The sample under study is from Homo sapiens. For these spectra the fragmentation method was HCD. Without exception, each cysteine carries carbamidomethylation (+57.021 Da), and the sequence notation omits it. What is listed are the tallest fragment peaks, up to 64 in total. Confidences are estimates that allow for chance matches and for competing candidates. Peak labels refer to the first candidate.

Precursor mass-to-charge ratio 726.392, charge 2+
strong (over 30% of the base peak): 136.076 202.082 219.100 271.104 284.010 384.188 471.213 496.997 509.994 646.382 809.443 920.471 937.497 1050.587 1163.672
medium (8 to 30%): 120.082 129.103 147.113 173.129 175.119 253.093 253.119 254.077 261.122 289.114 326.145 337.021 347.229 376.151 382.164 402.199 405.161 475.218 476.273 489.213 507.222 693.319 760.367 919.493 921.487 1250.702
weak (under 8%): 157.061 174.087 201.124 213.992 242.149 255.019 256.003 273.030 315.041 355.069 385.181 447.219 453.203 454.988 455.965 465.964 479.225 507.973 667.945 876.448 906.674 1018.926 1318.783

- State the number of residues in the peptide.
  Its length is 13 residues.

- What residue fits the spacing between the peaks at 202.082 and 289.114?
  The two peaks differ by 87.032; this matches serine (S), residue mass 87.032.

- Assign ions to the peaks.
  147.113 -> y1; 347.229 -> y3; 476.273 -> y4; 646.382 -> y6; 809.443 -> y7; 937.497 -> y8; 1050.587 -> y9; 1163.672 -> y10; 1250.702 -> y11; 202.082 -> b2; 289.114 -> b3; 402.199 -> b4; 129.103 -> y1-H2O; 919.493 -> y8-H2O; 920.471 -> y8-NH3; 271.104 -> b3-H2O; 384.188 -> b4-H2O; 174.087 -> a2; 261.122 -> a3; 173.129 -> internal-SI-CO; 201.124 -> internal-SI; 242.149 -> internal-LQ; 136.076 -> immonium Y

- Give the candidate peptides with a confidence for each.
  {"NSSILQYGLESLK": 0.99}

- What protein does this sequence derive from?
  Interleukin-31 receptor subunit alpha (IL31RA, Q8NI17), residues 473 to 485.

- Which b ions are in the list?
  b2, b3 and b4.

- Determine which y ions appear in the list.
  y1, y3, y4, y6, y7, y8, y9, y10 and y11.

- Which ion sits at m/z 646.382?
  The ion y6 gives the peak at m/z 646.382; it corresponds to the last 6 residues (GLESLK), charge 1+.